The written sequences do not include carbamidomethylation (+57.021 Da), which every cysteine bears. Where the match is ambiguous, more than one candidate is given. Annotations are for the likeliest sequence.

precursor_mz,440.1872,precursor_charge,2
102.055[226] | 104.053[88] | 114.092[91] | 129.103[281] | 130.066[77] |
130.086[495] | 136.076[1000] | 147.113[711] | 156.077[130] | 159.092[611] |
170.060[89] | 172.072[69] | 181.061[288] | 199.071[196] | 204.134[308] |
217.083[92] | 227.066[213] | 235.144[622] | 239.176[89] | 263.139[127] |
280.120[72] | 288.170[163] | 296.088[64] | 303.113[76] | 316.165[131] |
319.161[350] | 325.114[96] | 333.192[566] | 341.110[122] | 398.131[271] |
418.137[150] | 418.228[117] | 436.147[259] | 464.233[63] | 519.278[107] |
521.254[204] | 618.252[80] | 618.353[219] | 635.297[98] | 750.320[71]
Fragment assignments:
mz,ion
147.113,y1 +K
333.192,y2 +W
464.233,y3 +M
521.254,y4 +G
635.297,y5 +N
750.320,y6 +D
129.103,y1-H2O
130.086,y1-NH3
316.165,y2-NH3
227.066,b2-H2O
341.110,b3-H2O
398.131,b4-H2O
102.055,a1
217.083,a2
172.072,NG internal
303.113,NGM internal
418.137,DNGM internal
104.053,Imm-M
159.092,Imm-W
Match: EDNGMWK
P(correct): 0.99
Mods: none | Formula: C37H54N10O13S | Calculated mass: 878.3593 Da | Precursor error: +0.7 ppm | Bonds covered: 6 of 6 | Observed mass: 878.360 Da | Order not shown by the fragments: none

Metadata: The digesting enzyme was trypsin. Acquisition details: instrument Q Exactive HF, fragmentation HCD.